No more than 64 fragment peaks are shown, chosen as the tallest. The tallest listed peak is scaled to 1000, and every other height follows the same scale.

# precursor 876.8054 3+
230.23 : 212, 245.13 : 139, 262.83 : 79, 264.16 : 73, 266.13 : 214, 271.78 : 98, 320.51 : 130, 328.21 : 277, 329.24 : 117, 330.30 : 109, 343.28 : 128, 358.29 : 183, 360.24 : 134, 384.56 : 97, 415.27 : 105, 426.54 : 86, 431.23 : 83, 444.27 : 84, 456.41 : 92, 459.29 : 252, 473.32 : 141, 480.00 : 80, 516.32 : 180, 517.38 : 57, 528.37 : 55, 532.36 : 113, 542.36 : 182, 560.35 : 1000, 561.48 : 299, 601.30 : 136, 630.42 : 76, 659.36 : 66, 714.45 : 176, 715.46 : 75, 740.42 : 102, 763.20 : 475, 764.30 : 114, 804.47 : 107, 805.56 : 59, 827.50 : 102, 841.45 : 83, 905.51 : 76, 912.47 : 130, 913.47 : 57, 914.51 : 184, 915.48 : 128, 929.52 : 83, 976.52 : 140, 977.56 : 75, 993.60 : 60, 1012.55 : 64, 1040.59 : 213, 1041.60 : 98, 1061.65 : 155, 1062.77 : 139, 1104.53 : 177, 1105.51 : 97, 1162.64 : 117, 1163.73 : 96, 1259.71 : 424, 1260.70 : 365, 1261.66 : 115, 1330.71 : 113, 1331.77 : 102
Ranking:
1. (tmt)-QTTPM(ox)TAQPPAPTFSLLQIGQR, almost certain, 99%
PTMs: a TMT 6/10/11-plex tag on the N-terminus and oxidation on M5
Elemental formula: C113[13C]4H191N30[15N]O35S
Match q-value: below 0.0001
From protein: Calcium-activated chloride channel regulator 1 (Clca1, Q9D7Z6)
Residues: 285-306
Fragment assignments: 560.35 = b3 | 763.20 = y14++ | 1259.71 = y11 | 1260.70 = y11 iso1 | 561.48 = b3 iso1 | 459.29 = b2 | 914.51 = y8 | 358.29 = b1 | 542.36 = b3-H2O | 1104.53 = b8 | 714.45 = y6 | 1061.65 = y9 | 473.32 = y4 | 976.52 = b7 | 601.30 = y5 | 360.24 = y3 | 915.48 = y8 iso1 | 1162.64 = y10 | 532.36 = a3 | 1330.71 = y12 | 804.47 = b5 | 1331.77 = y12 iso1 | 827.50 = y7 | 1105.51 = b8 iso1 | 431.23 = a2 | 905.51 = b6 | 630.42 = y11++ | 715.46 = y6 iso1 | 805.56 = b5 iso1

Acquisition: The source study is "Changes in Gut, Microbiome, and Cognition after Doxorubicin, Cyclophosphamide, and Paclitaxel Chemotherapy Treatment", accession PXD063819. organism=Mus musculus. Peptides were produced with trypsin as the protease. MS instrument: Orbitrap Eclipse. Fragment masses are of low resolution, good to about 0.5 m/z.